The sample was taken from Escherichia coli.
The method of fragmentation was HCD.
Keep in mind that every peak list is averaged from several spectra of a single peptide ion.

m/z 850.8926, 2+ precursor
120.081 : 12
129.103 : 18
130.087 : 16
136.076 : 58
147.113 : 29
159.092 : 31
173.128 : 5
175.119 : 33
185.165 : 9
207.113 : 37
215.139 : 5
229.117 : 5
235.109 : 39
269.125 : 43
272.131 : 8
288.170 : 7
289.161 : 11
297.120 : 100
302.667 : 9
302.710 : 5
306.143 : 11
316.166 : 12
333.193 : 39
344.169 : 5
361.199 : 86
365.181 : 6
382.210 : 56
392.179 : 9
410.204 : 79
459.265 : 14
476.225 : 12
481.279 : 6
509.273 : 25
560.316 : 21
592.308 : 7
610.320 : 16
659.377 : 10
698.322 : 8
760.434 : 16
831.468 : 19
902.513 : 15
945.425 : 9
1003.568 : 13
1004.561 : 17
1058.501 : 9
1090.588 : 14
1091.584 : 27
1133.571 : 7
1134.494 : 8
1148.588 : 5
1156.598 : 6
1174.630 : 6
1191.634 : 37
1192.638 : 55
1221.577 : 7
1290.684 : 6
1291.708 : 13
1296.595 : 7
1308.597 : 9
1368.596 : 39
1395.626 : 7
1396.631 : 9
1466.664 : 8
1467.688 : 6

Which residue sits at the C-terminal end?
Lysine, written K.

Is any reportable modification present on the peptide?
The answer is yes: a sodium ion in place of a proton on D13.

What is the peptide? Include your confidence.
{"YAASSYLSLTSSDWK + a sodium ion in place of a proton (+21.982 Da) (site open)": 0.99}

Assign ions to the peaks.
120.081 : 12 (none)
129.103 : 18 (y1-H2O)
130.087 : 16 (y1-NH3)
136.076 : 58 (immonium Y)
147.113 : 29 (y1)
159.092 : 31 (immonium W)
173.128 : 5 (none)
175.119 : 33 (none)
185.165 : 9 (none)
207.113 : 37 (a2)
215.139 : 5 (none)
229.117 : 5 (none)
235.109 : 39 (b2)
269.125 : 43 (none)
272.131 : 8 (none)
288.170 : 7 (none)
289.161 : 11 (none)
297.120 : 100 (none)
302.667 : 9 (none)
302.710 : 5 (none)
306.143 : 11 (b3)
316.166 : 12 (y2-NH3)
333.193 : 39 (y2)
344.169 : 5 (none)
361.199 : 86 (none)
365.181 : 6 (none)
382.210 : 56 (none)
392.179 : 9 (none)
410.204 : 79 (none)
459.265 : 14 (none)
476.225 : 12 (none)
481.279 : 6 (none)
509.273 : 25 (none)
560.316 : 21 (none)
592.308 : 7 (none)
610.320 : 16 (none)
659.377 : 10 (none)
698.322 : 8 (y12²⁺)
760.434 : 16 (none)
831.468 : 19 (none)
902.513 : 15 (none)
945.425 : 9 (y8)
1003.568 : 13 (none)
1004.561 : 17 (none)
1058.501 : 9 (y9)
1090.588 : 14 (none)
1091.584 : 27 (none)
1133.571 : 7 (none)
1134.494 : 8 (none)
1148.588 : 5 (none)
1156.598 : 6 (none)
1174.630 : 6 (none)
1191.634 : 37 (none)
1192.638 : 55 (none)
1221.577 : 7 (y10)
1290.684 : 6 (none)
1291.708 : 13 (none)
1296.595 : 7 (none)
1308.597 : 9 (y11)
1368.596 : 39 (b13)
1395.626 : 7 (y12)
1396.631 : 9 (y12+i)
1466.664 : 8 (y13)
1467.688 : 6 (y13+i)

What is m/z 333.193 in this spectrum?
m/z 333.193 is assigned as y2, that is, the last 2 residues (WK), charge 1+.

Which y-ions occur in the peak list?
y1, y2, y8, y9, y10, y11, y12 and y13.

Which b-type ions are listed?
b2, b3 and b13.